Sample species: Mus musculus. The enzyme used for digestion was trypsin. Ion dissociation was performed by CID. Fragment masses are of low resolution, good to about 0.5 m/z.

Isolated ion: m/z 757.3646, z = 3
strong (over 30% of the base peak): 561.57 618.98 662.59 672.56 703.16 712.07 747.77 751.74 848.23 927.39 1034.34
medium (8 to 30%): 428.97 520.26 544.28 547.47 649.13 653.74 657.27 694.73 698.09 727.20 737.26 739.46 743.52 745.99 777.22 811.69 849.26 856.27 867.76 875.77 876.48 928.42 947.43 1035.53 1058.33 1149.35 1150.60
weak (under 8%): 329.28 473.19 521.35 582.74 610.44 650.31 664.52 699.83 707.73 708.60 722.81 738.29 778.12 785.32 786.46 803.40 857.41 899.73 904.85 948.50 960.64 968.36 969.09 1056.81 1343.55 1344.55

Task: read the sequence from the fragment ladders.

Precursor m/z 757.3646, charge 3+, neutral mass 2269.072 Da.

Series: y; read from: C-terminus; start: water plus a proton (19.018):
y? 520.26: +501.24 = an open gap
y? 649.13: +128.87 = E
y? 777.22: +128.09 = Q
y? 848.23: +71.01 = A
y? 947.43: +99.20 = V
y? 1034.34: +86.91 = S
y? 1149.35: +115.01 = D
y? 1343.55: +194.20 = H(+57.02)
Delta (MH+ - last y): 926.53 = an open gap

b ions in order from the N-terminus, measured from a proton (1.007):
b2 473.19: +472.18 = a gap that fits D + Q, or E + N, or G + W, or R + S, after taking off the terminal +229.16 (order open)
b3 544.28: +71.09 = A
b4 657.27: +112.99 = L/I
b5 785.32: +128.05 = Q
b6 856.27: +70.95 = A
b7 927.39: +71.12 = A

Together the steps give <gap 472.18>ALQAAH[Carbamidomethyl]DSVAQE<gap 501.24>, with each open stretch written as its mass. Any L could be I.

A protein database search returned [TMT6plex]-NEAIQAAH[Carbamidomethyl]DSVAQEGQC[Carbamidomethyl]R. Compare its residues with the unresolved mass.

[TMT6plex]-NE weighs 472.248, for the gap of 472.18.
GQC[Carbamidomethyl]R weighs 501.212, for the gap of 501.24.
Total: 2269.071 Da calculated, 2269.072 Da from the precursor.

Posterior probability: 90%
Marked peaks: y4+ (520.26) | y5+ (649.13) | y6+ (777.22) | y7+ (848.23) | y8+ (947.43) | y9+ (1034.34) | y10+ (1149.35) | y11+ (1343.55) | y11++ (672.56) | y12++ (707.73) | y13++ (743.52) | b2+ (473.19) | b3+ (544.28) | b4+ (657.27) | b5+ (785.32) | b6+ (856.27) | b7+ (927.39) | b8++ (561.57) | b9++ (618.98) | b10++ (662.59) | b11++ (712.07) | b12++ (747.77) | b13++ (811.69) | b14++ (875.77) | b15++ (904.85) | b16++ (968.36) | b10-NH3++ or b10-H2O++ (653.74) | y4+ M+1 (521.35) | y5+ M+1 (650.31) | y6+ M+1 (778.12) | b5+ M+1 (786.46) | y7+ M+1 (849.26) | b6+ M+1 (857.41) | b7+ M+1 (928.42) | y8+ M+1 (948.50) | y9+ M+1 (1035.53)